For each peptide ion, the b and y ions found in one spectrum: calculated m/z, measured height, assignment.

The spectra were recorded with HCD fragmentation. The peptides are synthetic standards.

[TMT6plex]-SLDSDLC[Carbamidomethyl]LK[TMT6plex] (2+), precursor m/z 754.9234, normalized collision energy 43
317.202 869 b1
376.276 649 y1
430.286 220 b2
489.360 250 y2
545.313 799 b3
632.345 110 b4
649.390 260 y3
747.372 999 b5
762.474 210 y4
860.456 160 b6
877.501 50 y5
964.534 70 y6
1020.487 70 b7
1079.560 20 y7

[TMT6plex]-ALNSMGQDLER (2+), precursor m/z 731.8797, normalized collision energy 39
175.119 999 y1
301.207 729 b1
304.162 90 y2
414.291 260 b2
417.246 769 y3
528.334 210 b3
532.273 50 y4
615.366 230 b4
660.331 10 y5
717.353 50 y6
746.407 120 b5
803.428 70 b6
848.393 40 y7
931.487 30 b7
935.425 60 y8
1046.514 160 b8
1049.468 60 y9
1159.598 10 b9
1162.552 70 y10
1288.641 40 b10

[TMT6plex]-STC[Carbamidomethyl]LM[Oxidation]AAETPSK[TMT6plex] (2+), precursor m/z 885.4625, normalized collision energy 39
317.202 220 b1
376.276 290 y1
418.250 160 b2
463.308 60 y2
560.361 999 y3
578.281 400 b3
661.408 340 y4
691.365 330 b4
790.451 140 y5
838.400 80 b5
861.488 170 y6
909.437 30 b6
932.525 140 y7
980.474 30 b7
1079.560 10 y8
1109.517 30 b8
1210.565 20 b9

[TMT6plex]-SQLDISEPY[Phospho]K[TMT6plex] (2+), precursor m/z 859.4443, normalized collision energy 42
317.202 340 b1
376.276 539 y1
445.261 410 b2
558.345 180 b3
619.305 50 y2
673.372 999 b4
716.358 519 y3
786.456 160 b5
873.488 120 b6
932.433 100 y5
1002.531 130 b7
1045.517 60 y6
1160.544 30 y7

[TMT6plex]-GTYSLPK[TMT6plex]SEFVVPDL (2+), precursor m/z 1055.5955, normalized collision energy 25
344.182 70 y3
443.250 20 y4
711.406 30 b9^2+
751.419 40 b5
784.940 50 b10^2+
834.474 240 b11^2+
884.008 999 b12^2+
990.048 140 b14^2+
1359.772 20 y10
1767.009 10 b12

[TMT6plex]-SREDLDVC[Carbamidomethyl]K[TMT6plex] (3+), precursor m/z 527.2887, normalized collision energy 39
237.155 40 b2^2+
268.657 40 y2^2+
301.677 50 b3^2+
318.191 10 y3^2+
359.190 969 b4^2+
376.276 220 y1
415.732 40 b5^2+
473.246 999 b6^2+
522.780 60 b7^2+
536.306 470 y2
602.795 30 b8^2+
635.375 420 y3
717.373 70 b4
750.402 90 y4
863.486 150 y5
945.484 90 b6
978.513 20 y6
1044.552 20 b7

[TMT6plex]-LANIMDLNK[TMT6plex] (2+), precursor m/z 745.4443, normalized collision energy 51
343.254 999 b1
376.276 240 y1
414.291 699 b2
490.319 140 y2
528.334 849 b3
603.403 90 y3
641.418 100 b4
718.430 20 y4
772.459 40 b5
849.470 10 y5
887.486 100 b6

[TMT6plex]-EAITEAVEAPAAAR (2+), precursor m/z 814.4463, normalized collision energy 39
175.119 669 y1
246.156 80 y2
317.193 80 y3
359.213 959 b1
388.230 40 y4
430.250 999 b2
485.283 280 y5
543.334 460 b3
556.320 689 y6
644.382 170 b4
685.363 110 y7
773.424 340 b5
784.431 100 y8
844.461 380 b6
855.468 260 y9
943.530 170 b7
984.511 110 y10
1072.572 200 b8
1085.559 280 y11
1143.609 120 b9
1198.643 120 y12
1269.680 200 y13

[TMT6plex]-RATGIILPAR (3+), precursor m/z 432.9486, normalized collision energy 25
172.108 70 y3^2+
175.119 579 y1
193.639 50 b1^2+
228.650 60 y4^2+
229.158 40 b2^2+
246.156 20 y2
279.682 30 b3^2+
285.192 20 y5^2+
308.192 100 b4^2+
343.209 649 y3
364.734 200 b5^2+
421.276 470 b6^2+
456.293 420 y4
457.308 70 b2
477.819 999 b7^2+
526.345 190 b8^2+
561.863 639 b9^2+
569.377 320 y5
615.378 30 b4
682.461 60 y6
728.462 110 b5
739.482 60 y7
840.530 50 y8
841.546 170 b6
911.567 30 y9
954.630 120 b7